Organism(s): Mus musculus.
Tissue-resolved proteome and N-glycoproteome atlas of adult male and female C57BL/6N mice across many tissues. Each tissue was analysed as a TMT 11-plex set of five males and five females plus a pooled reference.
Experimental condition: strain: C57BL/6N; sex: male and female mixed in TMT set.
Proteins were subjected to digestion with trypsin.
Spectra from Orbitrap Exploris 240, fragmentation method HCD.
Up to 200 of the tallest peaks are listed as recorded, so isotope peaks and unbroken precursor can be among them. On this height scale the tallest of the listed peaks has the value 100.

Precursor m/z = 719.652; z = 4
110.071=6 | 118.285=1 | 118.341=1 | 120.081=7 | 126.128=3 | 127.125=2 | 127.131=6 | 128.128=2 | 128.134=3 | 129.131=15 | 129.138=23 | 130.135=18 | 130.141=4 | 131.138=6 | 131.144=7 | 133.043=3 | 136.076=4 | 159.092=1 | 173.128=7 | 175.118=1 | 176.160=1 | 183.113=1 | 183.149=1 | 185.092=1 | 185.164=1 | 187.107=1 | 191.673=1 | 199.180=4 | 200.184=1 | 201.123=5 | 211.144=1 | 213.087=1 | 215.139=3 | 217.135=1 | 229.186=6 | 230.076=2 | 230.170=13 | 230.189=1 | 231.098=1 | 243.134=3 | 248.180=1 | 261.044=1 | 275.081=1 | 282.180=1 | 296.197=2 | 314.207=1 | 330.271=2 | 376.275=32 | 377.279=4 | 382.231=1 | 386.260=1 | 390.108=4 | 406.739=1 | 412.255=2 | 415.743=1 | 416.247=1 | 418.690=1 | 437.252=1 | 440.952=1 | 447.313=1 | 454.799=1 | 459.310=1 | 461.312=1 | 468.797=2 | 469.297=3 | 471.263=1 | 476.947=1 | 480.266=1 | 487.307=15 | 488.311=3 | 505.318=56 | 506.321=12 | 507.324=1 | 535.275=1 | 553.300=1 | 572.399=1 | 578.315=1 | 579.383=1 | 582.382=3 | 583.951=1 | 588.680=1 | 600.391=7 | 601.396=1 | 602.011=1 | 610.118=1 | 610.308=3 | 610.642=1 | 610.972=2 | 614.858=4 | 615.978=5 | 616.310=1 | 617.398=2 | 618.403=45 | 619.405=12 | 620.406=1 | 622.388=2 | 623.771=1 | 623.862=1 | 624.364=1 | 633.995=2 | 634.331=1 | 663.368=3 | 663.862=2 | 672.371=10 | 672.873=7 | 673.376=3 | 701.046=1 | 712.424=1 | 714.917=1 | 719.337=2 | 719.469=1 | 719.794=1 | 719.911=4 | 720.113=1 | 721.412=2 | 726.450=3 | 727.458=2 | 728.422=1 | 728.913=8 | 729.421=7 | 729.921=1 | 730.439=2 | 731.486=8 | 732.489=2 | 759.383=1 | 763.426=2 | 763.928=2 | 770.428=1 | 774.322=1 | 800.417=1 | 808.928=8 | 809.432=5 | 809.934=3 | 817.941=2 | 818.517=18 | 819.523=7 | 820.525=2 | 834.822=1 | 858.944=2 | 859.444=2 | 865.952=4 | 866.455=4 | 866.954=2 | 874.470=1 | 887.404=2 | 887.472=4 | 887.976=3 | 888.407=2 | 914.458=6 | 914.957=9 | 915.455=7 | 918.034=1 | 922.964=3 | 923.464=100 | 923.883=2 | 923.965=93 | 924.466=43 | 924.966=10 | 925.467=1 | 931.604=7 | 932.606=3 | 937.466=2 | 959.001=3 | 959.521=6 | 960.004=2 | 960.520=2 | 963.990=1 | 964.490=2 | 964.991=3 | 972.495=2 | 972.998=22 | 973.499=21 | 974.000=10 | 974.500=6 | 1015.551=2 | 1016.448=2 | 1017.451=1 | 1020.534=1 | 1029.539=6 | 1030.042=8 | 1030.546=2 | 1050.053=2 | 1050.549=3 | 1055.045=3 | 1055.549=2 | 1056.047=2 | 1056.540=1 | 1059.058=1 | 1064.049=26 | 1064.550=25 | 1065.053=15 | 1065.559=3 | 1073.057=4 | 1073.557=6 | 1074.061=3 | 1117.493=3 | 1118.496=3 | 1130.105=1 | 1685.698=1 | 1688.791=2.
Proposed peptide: EK[TMT6plex]IETELRDIC[Carbamidomethyl]NDVLSLLEK[TMT6plex]
ID confidence: near certain, 99%
Close rivals: none
Mods: a TMT 6/10/11-plex tag on K2, carbamidomethylation on C11 and a TMT 6/10/11-plex tag on K20; Chemical formula: C119[13C]8H217N29[15N]2O41S; Share of listed intensity explained: 83%; Bond coverage: 16 of 19; Protein match: 14-3-3 protein zeta/delta (Ywhaz, P63101); Location: 84-103; Observed mass: 2874.579 Da; Residues the ladder does not order: E1-K2, E4-T5, L7-R8
What each peak is: {"923.464": "b13 2+", "923.965": "b13 2+ isotope", "505.318": "y2", "618.403": "y3", "924.466": "b13 2+ 2nd isotope", "376.275": "y1", "1064.049": "b16-H2O 2+", "1064.550": "b16-H2O 2+ isotope", "129.138": "reporter", "972.998": "b14 2+", "973.499": "b14 2+ isotope", "130.135": "reporter", "818.517": "y5", "1065.053": "b16-H2O 2+ 2nd isotope", "129.131": "reporter", "487.307": "b2", "230.170": "whole tag", "619.405": "y3 isotope", "506.321": "y2 isotope", "672.371": "b9 2+", "974.000": "b14 2+ 2nd isotope", "924.966": "b13 2+ 3rd isotope", "914.957": "b13-NH3 2+", "731.486": "y4", "808.928": "b11 2+", "728.913": "b10 2+", "1030.042": "b15 2+ isotope", "819.523": "y5 isotope", "931.604": "y6", "131.144": "reporter", "672.873": "b9 2+ isotope", "915.455": "b13-NH3 2+ isotope", "600.391": "b3", "173.128": "internal-LS-CO", "729.421": "b10 2+ isotope", "1073.557": "b16 2+ isotope", "914.458": "b13-H2O 2+", "959.521": "b6", "131.138": "reporter", "974.500": "b14 2+ 3rd isotope", "127.131": "reporter", "1029.539": "b15 2+", "615.978": "b13 3+", "201.123": "internal-LS", "809.432": "b11 2+ isotope", "130.141": "reporter", "377.279": "y1 isotope", "1073.057": "b16 2+", "866.455": "b12 2+ isotope", "614.858": "b8 2+", "390.108": "internal-C[Carbamidomethyl]ND", "865.952": "b12 2+", "1074.061": "b16 2+ 2nd isotope", "126.128": "reporter", "663.368": "b9-H2O 2+", "932.606": "y6 isotope", "488.311": "b2 isotope", "1065.559": "b16-H2O 2+ 3rd isotope", "964.991": "b14-NH3 2+ isotope", "128.134": "reporter", "582.382": "b3-H2O", "673.376": "b9 2+ 2nd isotope", "809.934": "b11 2+ 2nd isotope", "215.139": "internal-IE-CO", "469.297": "b2-H2O", "243.134": "internal-IE", "133.043": "immonium C(cam)", "230.076": "internal-ND", "964.490": "b14-NH3 2+", "732.489": "y4 isotope", "1030.546": "b15 2+ 2nd isotope", "296.197": "internal-LSL-H2O", "128.128": "reporter", "866.954": "b12 2+ 2nd isotope", "127.125": "reporter", "820.525": "y5 2nd isotope", "960.520": "b6 isotope", "231.098": "internal-ET", "415.743": "b5 2+", "183.113": "internal-LS-H2O", "616.310": "b13 3+ isotope", "416.247": "b5 2+ isotope", "620.406": "y3 2nd isotope", "963.990": "b14-H2O 2+", "507.324": "y2 2nd isotope", "1020.534": "b15-H2O 2+", "406.739": "b5-H2O 2+", "213.087": "internal-ET-H2O", "729.921": "b10 2+ 2nd isotope", "601.396": "b3 isotope", "314.207": "internal-LSL", "572.399": "a3", "800.417": "b11-NH3 2+", "275.081": "internal-C[Carbamidomethyl]N", "459.310": "a2", "471.263": "b6-H2O 2+", "480.266": "b6 2+"}